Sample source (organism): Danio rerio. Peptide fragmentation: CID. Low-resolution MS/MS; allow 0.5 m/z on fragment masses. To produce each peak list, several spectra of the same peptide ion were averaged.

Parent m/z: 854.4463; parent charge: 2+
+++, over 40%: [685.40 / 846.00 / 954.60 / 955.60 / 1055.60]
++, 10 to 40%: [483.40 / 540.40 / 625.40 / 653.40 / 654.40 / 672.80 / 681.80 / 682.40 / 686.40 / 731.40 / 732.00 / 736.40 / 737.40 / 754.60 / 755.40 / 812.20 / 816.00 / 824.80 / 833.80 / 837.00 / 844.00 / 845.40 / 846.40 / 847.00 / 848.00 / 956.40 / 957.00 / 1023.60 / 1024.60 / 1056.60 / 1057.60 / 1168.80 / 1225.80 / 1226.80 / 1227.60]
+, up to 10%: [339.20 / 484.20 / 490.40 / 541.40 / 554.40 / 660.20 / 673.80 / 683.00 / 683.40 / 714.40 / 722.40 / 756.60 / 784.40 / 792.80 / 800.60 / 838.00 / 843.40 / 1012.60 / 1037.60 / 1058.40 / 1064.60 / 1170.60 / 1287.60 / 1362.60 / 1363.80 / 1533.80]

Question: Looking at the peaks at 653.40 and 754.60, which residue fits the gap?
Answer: Taking the difference yields 101.20, in agreement with threonine (T), residue mass 101.05.

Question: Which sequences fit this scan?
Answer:
1. FVVHGLTPGDTYVFR (prob. 99%)

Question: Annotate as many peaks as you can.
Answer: {"685.40": "y_5", "800.60": "y_6", "954.60": "y_8", "1055.60": "y_9", "1168.80": "y_10", "1225.80": "y_11", "1362.60": "y_12", "731.40": "y_13^2", "483.40": "b_4", "540.40": "b_5", "653.40": "b_6", "754.60": "b_7", "1023.60": "b_10", "1287.60": "b_12", "1533.80": "b_14", "1037.60": "y_9-H2O", "736.40": "b_7-H2O", "625.40": "a_6", "845.40": "p-H2O^2", "654.40": "b_6+i", "686.40": "y_5+i", "737.40": "b_7-H2O+i", "755.40": "b_7+i", "955.60": "y_8+i", "1024.60": "b_10+i", "1056.60": "y_9+i", "1226.80": "y_11+i"}